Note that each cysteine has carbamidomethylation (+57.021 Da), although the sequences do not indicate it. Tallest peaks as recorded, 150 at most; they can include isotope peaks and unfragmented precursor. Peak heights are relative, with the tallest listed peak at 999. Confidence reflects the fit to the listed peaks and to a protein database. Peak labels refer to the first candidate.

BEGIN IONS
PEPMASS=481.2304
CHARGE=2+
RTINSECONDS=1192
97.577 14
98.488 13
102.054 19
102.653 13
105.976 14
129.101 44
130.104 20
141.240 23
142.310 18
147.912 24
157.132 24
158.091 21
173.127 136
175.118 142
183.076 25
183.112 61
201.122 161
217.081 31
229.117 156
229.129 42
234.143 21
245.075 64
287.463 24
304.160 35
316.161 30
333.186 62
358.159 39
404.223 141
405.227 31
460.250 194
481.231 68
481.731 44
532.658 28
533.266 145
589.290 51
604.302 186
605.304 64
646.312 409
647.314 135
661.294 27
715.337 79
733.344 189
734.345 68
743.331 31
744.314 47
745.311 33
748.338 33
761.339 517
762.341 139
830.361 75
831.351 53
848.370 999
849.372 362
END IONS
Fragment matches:
| m/z | ion |
|---|---|
| 175.118 | y1 |
| 333.186 | y3 |
| 404.223 | y4 |
| 533.266 | y5 |
| 604.302 | y6 |
| 733.344 | y7 |
| 848.370 | y8 |
| 229.117 | b2 |
| 358.159 | b3 |
| 158.091 | y1-NH3 |
| 229.129 | y2-NH3 |
| 316.161 | y3-NH3 |
| 715.337 | y7-H2O |
| 830.361 | y8-H2O |
| 831.351 | y8-NH3 |
| 201.122 | a2 |
| 481.231 | p++ |
| 217.081 | internal DE-CO |
| 245.075 | internal DE |
| 102.054 | immonium E |
| 405.227 | y4 isotope |
| 481.731 | p++ isotope |
| 605.304 | y6 isotope |
| 734.345 | y7 isotope |
| 849.372 | y8 isotope |
Top hit: LDEAEASAR
ID confidence: near certain
Lower-ranked matches: none close
Modifications: none
Theoretical neutral mass: 960.4512 Da
Bond coverage: 7 of 8
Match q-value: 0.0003
Residues whose order the peaks leave open: S7-A8

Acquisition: Enzyme: trypsin. The instrument in this experiment was Orbitrap Fusion Lumos; ions were fragmented by HCD.